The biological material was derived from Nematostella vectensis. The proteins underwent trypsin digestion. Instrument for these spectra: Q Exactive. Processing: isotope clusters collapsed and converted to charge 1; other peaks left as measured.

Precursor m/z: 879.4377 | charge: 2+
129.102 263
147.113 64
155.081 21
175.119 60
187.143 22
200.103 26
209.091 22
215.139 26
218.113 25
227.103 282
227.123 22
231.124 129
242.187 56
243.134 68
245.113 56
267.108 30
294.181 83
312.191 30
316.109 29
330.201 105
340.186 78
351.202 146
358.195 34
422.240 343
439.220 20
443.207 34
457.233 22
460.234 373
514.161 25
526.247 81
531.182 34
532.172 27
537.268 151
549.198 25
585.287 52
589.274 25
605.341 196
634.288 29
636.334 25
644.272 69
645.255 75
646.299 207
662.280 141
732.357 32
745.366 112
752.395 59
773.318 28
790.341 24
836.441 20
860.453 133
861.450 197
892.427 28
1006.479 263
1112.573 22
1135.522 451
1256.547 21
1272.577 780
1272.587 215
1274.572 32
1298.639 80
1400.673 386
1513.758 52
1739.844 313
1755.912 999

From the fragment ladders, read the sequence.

The precursor ion (m/z 879.4377, charge 2+) has a neutral mass of 1756.861 Da.

From the C-terminus, the y series, with water plus one proton (19.018) as its origin:
y1 175.119: +156.101 = R
y 460.234: +285.115 = an open gap
y 589.274: +129.040 = E
y 646.299: +57.025 = G
y 745.366: +99.067 = V
y 892.427: +147.061 = F
y 1006.479: +114.052 = N
y 1135.522: +129.043 = E
y 1272.577: +137.055 = H
y 1400.673: +128.096 = K
y 1513.758: +113.085 = L/I
Spacing between the final y ion and MH+: 244.11 = a gap (could be F + P, or L/I + M, in either order)

The b ions, taken from the N-terminus, build up from a proton (1.007):
b2 245.113: +244.106 = a gap (could be F + P, or L/I + M, or M(+15.99) + P, in either order)
b3 358.195: +113.082 = L/I
b 752.395: +394.200 = an open gap
b 1112.573: +360.178 = an open gap
b 1298.639: +186.066 = a gap (could be W, or A + D, or E + G, in either order)

Sequence with mass gaps: {244.106}LKHENFVGE{285.115}R. Leu and Ile weigh the same, so both are written L.

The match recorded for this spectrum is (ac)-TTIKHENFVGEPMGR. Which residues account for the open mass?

244.106: (ac)-TT, 244.106 by calculation
285.115: PMG, 285.115 by calculation
The whole peptide comes to 1756.857 Da, against 1756.861 measured.

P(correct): 99%
Annotated peaks:
y1	175.119
int TI-CO	187.143
int TI	215.139
b2-H2O	227.103
int IK	242.187
b2	245.113
int HE	267.108
a3	330.201
b3-H2O	340.186
b3	358.195
y4-NH3	443.207
y4	460.234
y5	589.274
b5-H2O	605.341
y6	646.299
y7	745.366
b6	752.395
y8	892.427
y9	1006.479
b9	1112.573
y10	1135.522
y11	1272.577
b11	1298.639
y12	1400.673
y13	1513.758